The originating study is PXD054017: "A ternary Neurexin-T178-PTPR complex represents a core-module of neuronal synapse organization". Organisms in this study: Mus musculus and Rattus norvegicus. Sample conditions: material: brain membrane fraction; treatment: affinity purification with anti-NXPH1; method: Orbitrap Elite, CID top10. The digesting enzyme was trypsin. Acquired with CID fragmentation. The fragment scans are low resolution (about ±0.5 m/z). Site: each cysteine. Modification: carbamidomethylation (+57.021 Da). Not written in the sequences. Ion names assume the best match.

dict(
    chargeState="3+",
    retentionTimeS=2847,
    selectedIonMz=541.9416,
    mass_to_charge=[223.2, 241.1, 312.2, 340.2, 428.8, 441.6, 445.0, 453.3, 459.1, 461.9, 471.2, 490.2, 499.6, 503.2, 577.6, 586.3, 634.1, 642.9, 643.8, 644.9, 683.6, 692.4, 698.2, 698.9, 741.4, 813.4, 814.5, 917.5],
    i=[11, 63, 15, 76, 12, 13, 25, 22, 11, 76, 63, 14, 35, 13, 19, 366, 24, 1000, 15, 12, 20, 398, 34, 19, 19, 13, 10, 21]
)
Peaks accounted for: 471.2 (y7 2+), 586.3 (y9 2+), 642.9 (y10 2+), 692.4 (y11 2+), 461.9 (y11 3+), 499.6 (y12 3+), 241.1 (b2), 340.2 (b3), 453.3 (b4)
Candidate peptides:
- [Formyl]-VLVLDDTNHERER, 35%
- none of these, 65%
Observed mass: 1622.803 Da